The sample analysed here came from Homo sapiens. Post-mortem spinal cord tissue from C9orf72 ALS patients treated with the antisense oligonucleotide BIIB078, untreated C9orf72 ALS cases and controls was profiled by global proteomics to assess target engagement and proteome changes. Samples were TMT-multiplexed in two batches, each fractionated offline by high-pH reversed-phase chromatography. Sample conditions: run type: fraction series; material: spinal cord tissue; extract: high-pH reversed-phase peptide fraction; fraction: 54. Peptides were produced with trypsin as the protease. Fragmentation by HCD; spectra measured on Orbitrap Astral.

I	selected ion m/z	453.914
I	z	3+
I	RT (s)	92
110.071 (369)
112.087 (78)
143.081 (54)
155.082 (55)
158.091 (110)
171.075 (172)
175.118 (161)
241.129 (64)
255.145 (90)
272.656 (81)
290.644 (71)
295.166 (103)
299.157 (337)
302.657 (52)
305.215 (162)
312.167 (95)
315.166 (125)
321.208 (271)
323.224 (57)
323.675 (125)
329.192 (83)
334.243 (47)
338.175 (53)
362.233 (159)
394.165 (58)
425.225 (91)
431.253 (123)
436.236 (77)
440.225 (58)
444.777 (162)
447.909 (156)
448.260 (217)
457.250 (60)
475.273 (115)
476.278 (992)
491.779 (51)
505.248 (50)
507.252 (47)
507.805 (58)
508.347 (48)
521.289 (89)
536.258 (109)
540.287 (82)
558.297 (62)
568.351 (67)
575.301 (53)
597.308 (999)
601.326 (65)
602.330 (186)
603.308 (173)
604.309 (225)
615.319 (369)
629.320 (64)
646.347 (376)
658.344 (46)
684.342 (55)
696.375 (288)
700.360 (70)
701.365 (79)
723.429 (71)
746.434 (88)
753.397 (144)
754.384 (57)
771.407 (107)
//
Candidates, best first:
1. [TMTpro]-GNP[Oxidation]GVGTQGPR: 90%
Formula: C50[13C]7H95N17[15N]2O19 | Explained intensity: 60% | Bonds covered: 9 of 10 | Protein: Collagen alpha-1(XIV) chain (COL14A1, Q05707) | Protein's organism: Homo sapiens | Order not fixed by the main ion series: G9-P10
Annotation:
mz,ion
112.087,Imm-R-NH3
143.081,int. P[Oxidation]G-CO
155.082,int. GP
158.091,y1-NH3
171.075,int. P[Oxidation]G
175.118,y1
255.145,y2-NH3
299.157,y6-H2O++
305.215,cleaved tag
312.167,y3-NH3
315.166,int. GVGT
329.192,y3
334.243,a1
362.233,b1
440.225,y4-NH3
447.909,p-H2O+++
457.250,y4
476.278,b2
540.287,y5-H2O
558.297,y5
597.308,y6-H2O
615.319,y6
629.320,b4-NH3
646.347,b4
696.375,y7-H2O
753.397,y8-H2O
754.384,y8-NH3
771.407,y8